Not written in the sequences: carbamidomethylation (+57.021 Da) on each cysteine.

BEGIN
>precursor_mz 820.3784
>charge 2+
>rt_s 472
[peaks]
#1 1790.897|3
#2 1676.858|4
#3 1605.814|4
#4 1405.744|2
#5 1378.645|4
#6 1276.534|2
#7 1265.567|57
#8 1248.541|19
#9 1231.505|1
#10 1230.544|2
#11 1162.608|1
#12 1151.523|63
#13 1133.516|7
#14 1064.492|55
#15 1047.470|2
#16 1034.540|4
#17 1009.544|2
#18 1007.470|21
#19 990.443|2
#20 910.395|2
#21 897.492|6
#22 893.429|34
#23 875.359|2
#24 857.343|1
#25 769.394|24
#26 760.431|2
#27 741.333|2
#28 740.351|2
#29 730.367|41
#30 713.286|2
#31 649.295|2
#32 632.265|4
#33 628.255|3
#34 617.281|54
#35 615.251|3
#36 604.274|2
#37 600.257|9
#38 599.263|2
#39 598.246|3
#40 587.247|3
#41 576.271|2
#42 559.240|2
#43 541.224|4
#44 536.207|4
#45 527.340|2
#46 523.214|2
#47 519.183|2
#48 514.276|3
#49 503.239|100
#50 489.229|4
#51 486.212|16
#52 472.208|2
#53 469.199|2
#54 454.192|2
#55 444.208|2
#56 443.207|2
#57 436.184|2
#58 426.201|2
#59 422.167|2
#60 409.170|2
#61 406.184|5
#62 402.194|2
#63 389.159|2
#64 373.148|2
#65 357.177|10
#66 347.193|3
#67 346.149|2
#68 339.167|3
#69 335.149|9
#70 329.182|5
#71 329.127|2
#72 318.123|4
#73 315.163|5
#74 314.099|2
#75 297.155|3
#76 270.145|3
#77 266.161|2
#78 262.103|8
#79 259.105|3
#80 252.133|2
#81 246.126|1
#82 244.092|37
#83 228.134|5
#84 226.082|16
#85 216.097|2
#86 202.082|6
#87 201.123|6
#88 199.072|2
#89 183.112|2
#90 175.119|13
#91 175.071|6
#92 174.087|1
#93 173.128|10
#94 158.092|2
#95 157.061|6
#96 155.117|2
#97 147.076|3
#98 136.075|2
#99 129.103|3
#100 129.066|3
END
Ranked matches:
* SSSLNSGNYLNPACR, 99%
Elemental formula: C66H106N22O25S
Theoretical neutral mass: 1638.7420 Da
Error: +0.1 ppm
Intensity explained: 79%
Backbone bonds with an ion: 13 of 14
Order not shown by the fragments: none
Peak assignments:
136.075: immonium Y
147.076: a2
157.061: b2-H2O
158.092: y1-NH3
173.128: internal-SL-CO
174.087: internal-NS-CO
175.071: b2
175.119: y1
183.112: internal-SL-H2O
201.123: internal-SL
202.082: internal-NS
228.134: internal-LN
244.092: b3-H2O
259.105: internal-NSG
262.103: b3
297.155: internal-SLN-H2O
315.163: internal-SLN
318.123: y2-NH3
329.127: internal-PAC
335.149: y2
357.177: b4-H2O
373.148: internal-NSGN
389.159: y3-NH3
406.184: y3
422.167: internal-SGNY
472.208: b5-NH3
486.212: y4-NH3
489.229: b5
503.239: y4
559.240: b6-NH3
600.257: y5-NH3
617.281: y5
730.367: y6
893.429: y7
910.395: b9
990.443: y8-NH3
1007.470: y8
1047.470: y9-NH3
1064.492: y9
1133.516: y10-H2O
1151.523: y10
1248.541: y11-NH3
1265.567: y11
1378.645: y12

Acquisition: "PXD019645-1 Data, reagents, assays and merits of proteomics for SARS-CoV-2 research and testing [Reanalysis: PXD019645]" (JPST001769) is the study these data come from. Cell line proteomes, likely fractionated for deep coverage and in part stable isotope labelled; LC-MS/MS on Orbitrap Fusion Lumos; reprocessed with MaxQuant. The proteins had been digested by trypsin. The instrument in this experiment was Orbitrap Fusion Lumos.